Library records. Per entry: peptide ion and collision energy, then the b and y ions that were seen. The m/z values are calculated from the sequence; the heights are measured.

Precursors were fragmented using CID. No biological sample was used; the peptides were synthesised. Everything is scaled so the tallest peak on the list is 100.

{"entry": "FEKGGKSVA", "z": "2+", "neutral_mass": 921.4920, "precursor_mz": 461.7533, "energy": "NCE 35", "MZ": [189.123,276.155,277.118,323.698,367.695,388.219,404.250,405.213,417.229,462.235,518.293,519.256,646.388,647.351,734.383,775.431,833.452], "relInt": [9,7,54,41,8,12,29,11,100,11,72,18,69,55,8,5,6], "annotation": ["y(2)","y(3)","b(2)","y(7)++","b(7)++","y(8)++","y(4)","b(3)","b(8)++","b(4)","y(6)","b(5)","y(7)","b(6)","b(7)","y(8)","b(8)"]}

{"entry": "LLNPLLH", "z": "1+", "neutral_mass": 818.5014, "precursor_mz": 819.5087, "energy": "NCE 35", "MZ": [269.161,341.218,382.245,438.271,479.298,551.355,593.341,664.439,706.425], "relInt": [9,6,2,18,67,61,22,100,2], "annotation": ["y(2)","b(3)","y(3)","b(4)","y(4)","b(5)","y(5)","b(6)","y(6)"]}

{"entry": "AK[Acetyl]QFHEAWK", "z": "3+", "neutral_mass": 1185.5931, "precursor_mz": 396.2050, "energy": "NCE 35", "MZ": [147.113,185.608,242.150,259.142,267.140,327.672,333.192,335.669,370.208,404.229,409.203,427.711,473.233,517.277,520.751,533.272,558.285,654.336,670.331,783.378,817.399,854.416], "relInt": [17,7,69,3,7,35,11,31,15,18,29,6,100,12,26,39,67,3,7,3,4,3], "annotation": ["y(1)","b(3)++","b(2)","b(4)++","y(4)++","b(5)++","y(2)","y(5)++","b(3)","y(3)","y(6)++","b(7)++","y(7)++","b(4)","b(8)++","y(4)","y(8)++","b(5)","y(5)","b(6)","y(6)","b(7)"]}

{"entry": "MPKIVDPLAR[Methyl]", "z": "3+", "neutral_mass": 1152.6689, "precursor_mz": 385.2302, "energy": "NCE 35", "MZ": [187.132,189.135,235.643,260.172,285.178,293.171,342.691,357.195,373.256,447.760,463.295,470.309,511.821,569.348,585.336,684.404,797.488], "relInt": [1,2,27,9,2,5,47,14,8,6,5,34,100,3,6,10,1], "annotation": ["y(3)++","y(1)","b(4)++","y(2)","b(5)++","y(5)++","b(6)++","b(3)","y(3)","b(8)++","y(8)++","y(4)","y(9)++","b(5)","y(5)","y(6)","y(7)"]}

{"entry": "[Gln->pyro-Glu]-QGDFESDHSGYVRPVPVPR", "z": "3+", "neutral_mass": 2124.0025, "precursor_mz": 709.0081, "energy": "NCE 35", "MZ": [272.172,284.088,410.761,431.156,460.295,468.293,493.678,541.827,560.199,567.361,570.338,603.720,613.854,647.231,653.255,664.414,682.383,731.305,739.897,762.258,779.831,783.413,820.515,829.366,847.934,899.317,921.468,927.426,978.982,986.349,1043.370,1206.433,1305.502], "relInt": [2,3,4,8,5,6,1,6,17,1,21,1,34,4,7,25,53,11,33,1,1,100,2,6,29,7,2,9,3,4,2,2,1], "annotation": ["y(2)","b(3)","y(7)++","b(4)","y(8)++","y(4)","b(9)++","y(9)++","b(5)","y(5)","y(10)++","b(11)++","y(11)++","b(6)","b(12)++","y(6)","y(12)++","b(13)++","y(13)++","b(7)","b(14)++","y(14)++","y(7)","b(15)++","y(15)++","b(8)","y(16)++","b(17)++","y(17)++","b(9)","b(10)","b(11)","b(12)"]}

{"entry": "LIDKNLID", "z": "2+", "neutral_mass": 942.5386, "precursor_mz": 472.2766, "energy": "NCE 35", "MZ": [134.045,227.175,247.129,342.202,349.216,359.193,360.213,405.758,415.735,584.340,602.351,697.424,717.378,810.508,830.462], "relInt": [2,31,8,5,9,3,1,99,3,6,5,68,100,39,3], "annotation": ["y(1)","b(2)","y(2)","b(3)","b(6)++","y(6)++","y(3)","b(7)++","y(7)++","b(5)","y(5)","b(6)","y(6)","b(7)","y(7)"]}

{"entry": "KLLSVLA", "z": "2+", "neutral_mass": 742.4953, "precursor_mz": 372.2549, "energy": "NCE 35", "MZ": [203.139,242.186,302.207,327.731,355.270,389.239,442.302,502.324,541.371,654.455], "relInt": [16,2,1,43,15,14,2,4,45,100], "annotation": ["y(2)","b(2)","y(3)","b(6)++","b(3)","y(4)","b(4)","y(5)","b(5)","b(6)"]}

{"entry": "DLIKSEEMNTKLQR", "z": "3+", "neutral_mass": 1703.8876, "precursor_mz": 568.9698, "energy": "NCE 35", "MZ": [175.119,229.118,235.652,272.682,279.168,303.178,323.206,342.202,343.690,380.227,416.262,445.747,470.297,473.731,510.269,530.753,544.357,557.329,574.790,581.276,618.306,645.404,682.354,686.372,701.866,738.896,759.447,765.895,795.438,815.415,890.488,946.455,1019.530,1060.498,1161.546,1235.605], "relInt": [6,21,2,4,1,9,5,7,2,7,39,59,4,6,24,59,30,68,7,4,76,22,100,7,6,81,19,7,2,20,5,5,3,3,2,2], "annotation": ["y(1)","b(2)","b(4)++","y(4)++","b(5)++","y(2)","y(5)++","b(3)","b(6)++","y(6)++","y(3)","y(7)++","b(4)","b(8)++","y(8)++","b(9)++","y(4)","b(5)","y(9)++","b(10)++","y(10)++","y(5)","y(11)++","b(6)","b(12)++","y(12)++","y(6)","b(13)++","y(13)++","b(7)","y(7)","b(8)","y(8)","b(9)","b(10)","y(10)"]}

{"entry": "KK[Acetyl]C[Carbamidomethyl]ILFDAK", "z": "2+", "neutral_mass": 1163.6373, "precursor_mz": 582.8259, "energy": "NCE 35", "MZ": [218.150,297.168,299.208,333.177,343.207,353.710,416.741,433.726,459.238,474.255,480.245,509.773,518.778,572.323,593.329,685.407,706.413,832.475,866.444,947.502,1018.539,1036.550], "relInt": [36,2,10,8,2,3,8,2,8,6,15,8,39,9,10,15,12,11,30,100,17,56], "annotation": ["y(2)","y(5)++","b(2)","y(3)","b(5)++","y(6)++","b(6)++","y(7)++","b(3)","b(7)++","y(4)","b(8)++","y(8)++","b(4)","y(5)","b(5)","y(6)","b(6)","y(7)","b(7)","b(8)","y(8)"]}

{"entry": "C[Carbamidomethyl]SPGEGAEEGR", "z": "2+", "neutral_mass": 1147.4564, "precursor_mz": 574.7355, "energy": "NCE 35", "MZ": [175.119,232.140,248.070,361.183,451.204,490.226,494.720,531.187,561.263,618.284,659.245,747.327,788.288,804.348,901.401,917.331], "relInt": [1,2,15,3,100,5,4,8,4,19,2,3,2,3,65,1], "annotation": ["y(1)","y(2)","b(2)","y(3)","y(9)++","y(4)","y(10)++","b(5)","y(5)","y(6)","b(7)","y(7)","b(8)","y(8)","y(9)","b(9)"]}

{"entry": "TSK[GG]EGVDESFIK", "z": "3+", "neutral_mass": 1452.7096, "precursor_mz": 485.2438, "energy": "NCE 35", "MZ": [147.113,189.087,204.136,216.116,260.197,280.637,309.148,312.174,358.682,369.687,407.265,416.196,419.221,431.225,447.732,494.297,512.253,524.233,560.267,597.767,617.289,623.340,633.322,654.309,676.838,716.357,738.367,831.384,837.435,894.457,1023.499], "relInt": [4,13,1,1,8,2,2,4,32,46,17,30,10,8,19,28,3,7,10,21,17,30,61,13,14,22,100,4,4,2,1], "annotation": ["y(1)","b(2)","y(3)++","b(3)++","y(2)","b(4)++","b(5)++","y(5)++","b(6)++","y(6)++","y(3)","b(7)++","y(7)++","b(3)","y(8)++","y(4)","y(9)++","b(9)++","b(4)","b(10)++","b(5)","y(5)","y(10)++","b(11)++","y(11)++","b(6)","y(6)","b(7)","y(7)","y(8)","y(9)"]}